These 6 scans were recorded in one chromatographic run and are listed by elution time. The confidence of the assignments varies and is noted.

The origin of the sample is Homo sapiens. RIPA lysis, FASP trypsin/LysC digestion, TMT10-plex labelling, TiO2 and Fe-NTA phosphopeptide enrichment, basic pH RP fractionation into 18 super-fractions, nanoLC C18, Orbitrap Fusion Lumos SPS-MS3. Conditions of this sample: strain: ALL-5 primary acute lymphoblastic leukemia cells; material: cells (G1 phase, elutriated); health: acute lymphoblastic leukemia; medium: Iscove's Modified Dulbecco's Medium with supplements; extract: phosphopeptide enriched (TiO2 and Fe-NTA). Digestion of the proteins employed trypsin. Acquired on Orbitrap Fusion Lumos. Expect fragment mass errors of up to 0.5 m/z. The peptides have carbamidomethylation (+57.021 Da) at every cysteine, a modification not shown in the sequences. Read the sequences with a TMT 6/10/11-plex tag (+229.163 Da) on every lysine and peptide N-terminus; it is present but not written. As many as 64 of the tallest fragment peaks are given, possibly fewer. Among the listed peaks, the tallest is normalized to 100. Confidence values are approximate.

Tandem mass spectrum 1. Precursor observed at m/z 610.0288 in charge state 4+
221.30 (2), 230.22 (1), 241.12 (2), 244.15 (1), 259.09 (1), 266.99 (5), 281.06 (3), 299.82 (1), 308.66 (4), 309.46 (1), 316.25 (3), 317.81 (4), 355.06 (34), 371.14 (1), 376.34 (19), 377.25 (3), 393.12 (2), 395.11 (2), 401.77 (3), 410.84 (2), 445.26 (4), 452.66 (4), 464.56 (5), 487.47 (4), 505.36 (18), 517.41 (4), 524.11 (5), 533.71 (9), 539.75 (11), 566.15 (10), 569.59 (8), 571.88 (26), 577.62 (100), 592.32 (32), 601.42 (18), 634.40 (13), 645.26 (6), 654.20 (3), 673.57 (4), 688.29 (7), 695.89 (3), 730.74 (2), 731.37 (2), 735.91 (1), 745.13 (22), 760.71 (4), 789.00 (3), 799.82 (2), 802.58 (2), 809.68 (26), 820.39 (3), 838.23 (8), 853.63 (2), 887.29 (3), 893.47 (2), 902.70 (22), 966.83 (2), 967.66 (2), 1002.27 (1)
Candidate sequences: {"MDS[Phospho]DEDEKEGEEEK": 0.99}
Formula: C88[13C]12H161N19[15N]3O43PS; Theoretical neutral mass: 2436.0860 Da; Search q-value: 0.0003; From protein: Protein IWS1 homolog (IWS1, Q96ST2); Precursor neutral mass: 2436.086 Da
Fragment matches:
b9^2	809.68
b11^2	902.70
b8^2	745.13
y1	376.34
y2	505.36
y3	634.40
b7^2	566.15
b10^2	838.23
b7-H3PO4^2	517.41
b9-H3PO4^2	760.71
y3^2	317.81
y7^2	654.20
y1 isotope	377.25
b5	887.29
b8-H3PO4^2	695.89
b10-H3PO4^2	789.00
y5	820.39
b11-H3PO4^2	853.63

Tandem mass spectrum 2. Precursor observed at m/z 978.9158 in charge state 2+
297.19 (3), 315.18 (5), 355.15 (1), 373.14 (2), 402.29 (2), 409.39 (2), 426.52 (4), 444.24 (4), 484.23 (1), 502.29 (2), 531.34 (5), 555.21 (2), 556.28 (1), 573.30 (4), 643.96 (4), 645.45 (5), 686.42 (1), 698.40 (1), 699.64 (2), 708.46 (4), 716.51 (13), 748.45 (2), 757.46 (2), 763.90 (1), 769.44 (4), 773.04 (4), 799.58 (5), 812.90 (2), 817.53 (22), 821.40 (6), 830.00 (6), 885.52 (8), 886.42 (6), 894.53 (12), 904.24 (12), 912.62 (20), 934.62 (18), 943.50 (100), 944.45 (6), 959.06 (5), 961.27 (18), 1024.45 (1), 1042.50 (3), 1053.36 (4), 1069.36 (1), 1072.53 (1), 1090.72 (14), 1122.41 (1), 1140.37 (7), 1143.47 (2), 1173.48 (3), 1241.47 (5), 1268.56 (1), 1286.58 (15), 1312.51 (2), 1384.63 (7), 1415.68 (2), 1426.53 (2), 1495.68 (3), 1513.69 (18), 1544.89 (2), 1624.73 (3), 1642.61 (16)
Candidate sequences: {"S[Phospho]Y[Phospho]EWNEWELRR": 0.90}
Formula: C79[13C]4H120N21[15N]O29P2; Theoretical neutral mass: 1955.8171 Da; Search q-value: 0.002; From protein: Cilia- and flagella-associated protein 206 (CFAP206, Q8IYR0); Precursor neutral mass: 1955.817 Da
Fragment matches:
b8	1513.69
b7-H3PO4	1286.58
b7	1384.63
y4	573.30
y3	444.24
b3	769.44
b8-H2O	1495.68
b8-H3PO4	1415.68
b5	1069.36

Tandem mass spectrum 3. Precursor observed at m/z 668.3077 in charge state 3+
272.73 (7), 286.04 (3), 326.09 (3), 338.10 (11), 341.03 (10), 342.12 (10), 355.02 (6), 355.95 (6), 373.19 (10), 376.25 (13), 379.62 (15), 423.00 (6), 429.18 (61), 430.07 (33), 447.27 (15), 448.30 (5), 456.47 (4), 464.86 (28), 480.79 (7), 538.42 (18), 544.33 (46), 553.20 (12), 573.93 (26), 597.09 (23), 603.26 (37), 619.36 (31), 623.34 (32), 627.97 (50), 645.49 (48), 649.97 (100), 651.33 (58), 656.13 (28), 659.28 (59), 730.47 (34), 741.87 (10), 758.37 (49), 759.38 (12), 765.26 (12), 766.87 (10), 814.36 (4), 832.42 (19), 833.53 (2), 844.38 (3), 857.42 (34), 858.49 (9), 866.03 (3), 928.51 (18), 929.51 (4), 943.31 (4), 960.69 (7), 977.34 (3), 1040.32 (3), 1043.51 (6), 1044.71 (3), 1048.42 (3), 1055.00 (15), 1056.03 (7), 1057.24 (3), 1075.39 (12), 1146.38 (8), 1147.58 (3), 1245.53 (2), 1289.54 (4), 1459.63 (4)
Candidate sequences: {"NDSVIVADQT[Phospho]PT[Phospho]PTR": 0.98}
Formula: C75[13C]4H134N21[15N]O34P2; Theoretical neutral mass: 2001.9013 Da; From protein: Cyclic AMP-dependent transcription factor ATF-2 (ATF2, P15336); Precursor neutral mass: 2001.901 Da
Fragment matches:
y5	651.33
b10-H3PO4^2	627.97
b5	758.37
b4	645.49
b6	857.42
y10^2	623.34
b7^2	464.86
y9^2	573.93
y6	832.42
y8^2	538.42
b7	928.51
y5-H3PO4	553.20
y8	1075.39
b5 isotope	759.38
b12-H3PO4^2	766.87
y3	373.19
b6 isotope	858.49
y9	1146.38
y7^2	480.79
b8	1043.51
b7 isotope	929.51
y7-NH3	943.31
y6-H2O	814.36
y9-H3PO4	1048.42
y5^2	326.09
b8 isotope	1044.71
y8-H3PO4	977.34
b14-H3PO4^2	866.03
y6 isotope	833.53
y10	1245.53

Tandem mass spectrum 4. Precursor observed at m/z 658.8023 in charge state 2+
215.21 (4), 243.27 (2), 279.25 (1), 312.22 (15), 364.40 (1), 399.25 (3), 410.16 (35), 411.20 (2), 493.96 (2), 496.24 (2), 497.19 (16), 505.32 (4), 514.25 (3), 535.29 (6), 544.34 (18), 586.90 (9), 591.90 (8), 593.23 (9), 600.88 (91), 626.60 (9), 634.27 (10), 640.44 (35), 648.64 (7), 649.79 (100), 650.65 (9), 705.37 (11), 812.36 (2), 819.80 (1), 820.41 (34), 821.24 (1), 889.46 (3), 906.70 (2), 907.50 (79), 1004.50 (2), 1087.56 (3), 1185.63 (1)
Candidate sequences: {"FQEADSPT[Phospho]L": 0.98}
Formula: C52[13C]4H87N11[15N]O22P; Theoretical neutral mass: 1315.5900 Da; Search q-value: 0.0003; From protein: Integrin beta-7 (ITGB7, P26010); Precursor neutral mass: 1315.590 Da
Fragment matches:
prec-H2O^2	649.79
b6	907.50
y3	410.16
b5	820.41
y4	497.19
y3-H3PO4	312.22
b4	705.37
b3	634.27
b2	505.32
y2-H3PO4	215.21
b8-H3PO4	1087.56
y4-H3PO4	399.25
b6-H2O	889.46
y5-H3PO4	514.25
b7	1004.50
y3 isotope	411.20
b5 isotope	821.24

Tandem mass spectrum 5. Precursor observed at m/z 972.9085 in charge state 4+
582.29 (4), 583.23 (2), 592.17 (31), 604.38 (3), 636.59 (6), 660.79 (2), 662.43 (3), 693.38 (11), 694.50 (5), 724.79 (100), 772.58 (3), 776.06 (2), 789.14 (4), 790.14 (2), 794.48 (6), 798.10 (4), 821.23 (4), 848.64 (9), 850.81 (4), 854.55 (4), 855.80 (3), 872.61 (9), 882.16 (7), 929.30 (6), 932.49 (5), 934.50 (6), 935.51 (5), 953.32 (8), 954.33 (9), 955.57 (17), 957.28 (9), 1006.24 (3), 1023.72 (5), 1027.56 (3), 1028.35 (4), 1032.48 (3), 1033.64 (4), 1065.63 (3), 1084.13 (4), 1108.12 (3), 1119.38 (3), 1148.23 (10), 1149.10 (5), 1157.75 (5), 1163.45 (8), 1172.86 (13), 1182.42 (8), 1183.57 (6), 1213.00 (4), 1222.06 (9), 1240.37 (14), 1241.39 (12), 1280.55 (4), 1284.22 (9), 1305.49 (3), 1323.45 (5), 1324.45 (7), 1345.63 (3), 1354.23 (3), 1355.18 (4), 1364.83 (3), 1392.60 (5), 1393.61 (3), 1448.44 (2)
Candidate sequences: {"QASTGSELCS[Phospho]PS[Phospho]PGSGSFGEEPPAPQYTGPFCGR": 0.30, "QAS[Phospho]TGS[Phospho]ELCSPSPGSGSFGEEPPAPQYTGPFCGR": 0.20, "QAST[Phospho]GS[Phospho]ELCSPSPGSGSFGEEPPAPQYTGPFCGR": 0.05, "QAS[Phospho]T[Phospho]GSELCSPSPGSGSFGEEPPAPQYTGPFCGR": 0.05}
The fragments leave the site open.
Precursor neutral mass: 3887.605 Da
Fragment matches for the first candidate:
y13^2	724.79
y10^2	592.17
y17^2	955.57
b21-H3PO4^2	1172.86
y6	693.38
y22^2 or b20-H2O^2	1148.23
y8	957.28
b9	1163.45
y7	794.48
y6 isotope	694.50
b20-H3PO4^2	1108.12
y19^2	1027.56

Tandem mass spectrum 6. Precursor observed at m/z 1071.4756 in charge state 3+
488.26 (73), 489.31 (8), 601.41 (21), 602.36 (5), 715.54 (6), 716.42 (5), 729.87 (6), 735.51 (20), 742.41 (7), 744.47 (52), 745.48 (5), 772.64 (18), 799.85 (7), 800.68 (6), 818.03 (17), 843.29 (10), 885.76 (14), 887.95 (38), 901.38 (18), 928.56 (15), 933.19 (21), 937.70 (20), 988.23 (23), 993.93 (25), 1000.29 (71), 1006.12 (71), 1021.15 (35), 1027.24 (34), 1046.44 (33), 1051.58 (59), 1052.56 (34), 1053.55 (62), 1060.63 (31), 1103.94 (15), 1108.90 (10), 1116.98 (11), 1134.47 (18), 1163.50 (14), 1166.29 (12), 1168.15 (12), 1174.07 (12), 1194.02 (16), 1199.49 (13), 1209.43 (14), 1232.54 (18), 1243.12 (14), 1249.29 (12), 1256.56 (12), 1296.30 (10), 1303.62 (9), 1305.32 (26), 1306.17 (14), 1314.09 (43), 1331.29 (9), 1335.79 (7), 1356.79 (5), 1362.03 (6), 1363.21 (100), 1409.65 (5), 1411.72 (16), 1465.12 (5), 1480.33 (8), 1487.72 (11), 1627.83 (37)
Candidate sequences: {"LLDLS[Phospho]DSTSVAS[Phospho]FPSADETDGNLPESR": 0.60, "LLDLS[Phospho]DSTS[Phospho]VASFPSADETDGNLPESR": 0.15, "LLDLSDS[Phospho]TSVAS[Phospho]FPSADETDGNLPESR": 0.05, "LLDLS[Phospho]DS[Phospho]TSVASFPSADETDGNLPESR": 0.05}
The fragments leave the site open.
From protein: Rho-associated protein kinase 1 (ROCK1, Q13464); Precursor neutral mass: 3211.405 Da
Fragment matches for the first candidate:
b23^2	1363.21
y4	488.26
b7	1053.55
y14^2	744.47
b23-H3PO4^2	1314.09
y17-H3PO4^2	887.95
b13-H3PO4	1627.83
y19-H2O^2	1021.15
y5	601.41
y18-H3PO4^2	937.70
y14-H2O^2	735.51
y16^2	901.38
y11	1232.54
y15^2	818.03
b11	1411.72
b18-H2O^2	1103.94
b19^2	1163.50
y14	1487.72
y12	1303.62
y4 isotope	489.31
y6	715.54
y5 isotope	602.36